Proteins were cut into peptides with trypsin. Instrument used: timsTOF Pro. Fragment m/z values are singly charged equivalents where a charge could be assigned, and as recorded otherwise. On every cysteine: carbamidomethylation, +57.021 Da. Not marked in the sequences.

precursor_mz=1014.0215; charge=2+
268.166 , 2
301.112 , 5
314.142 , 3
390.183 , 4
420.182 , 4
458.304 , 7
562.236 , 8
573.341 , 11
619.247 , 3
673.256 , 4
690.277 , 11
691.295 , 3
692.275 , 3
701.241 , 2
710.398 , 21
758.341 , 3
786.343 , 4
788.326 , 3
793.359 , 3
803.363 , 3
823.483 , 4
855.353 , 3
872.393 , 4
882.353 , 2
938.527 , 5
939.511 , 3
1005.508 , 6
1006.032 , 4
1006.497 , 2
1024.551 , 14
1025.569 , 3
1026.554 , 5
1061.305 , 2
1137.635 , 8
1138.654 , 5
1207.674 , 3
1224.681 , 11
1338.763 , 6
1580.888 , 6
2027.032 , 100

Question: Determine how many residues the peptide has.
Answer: A total of 18 residues.

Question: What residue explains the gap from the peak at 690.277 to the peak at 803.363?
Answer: It works out to 113.086, which fits leucine or isoleucine (L/I) (residue mass 113.084).

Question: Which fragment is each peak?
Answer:
mz,ion
458.304,y4
573.341,y5
710.398,y6
823.483,y7
1024.551,y9
1137.635,y10
1224.681,y11
301.112,b3
562.236,b5
690.277,b6
803.363,b7
673.256,b6-NH3
786.343,b7-NH3
872.393,b8-H2O
1005.508,prec-NH3++
2027.032,prec

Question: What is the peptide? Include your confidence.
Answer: ANDFNQLSLSNIHDGIIR (confidence 0.99)

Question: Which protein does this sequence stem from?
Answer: UPAR/Ly6 domain-containing protein (Gm34531, A0ABA7IXG5), residues 85 to 102.

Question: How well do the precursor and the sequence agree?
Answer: Calculated m/z: 1014.0189; error: +2.6 ppm.

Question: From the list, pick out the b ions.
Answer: b3, b5, b6 and b7.

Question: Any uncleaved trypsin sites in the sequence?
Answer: Zero.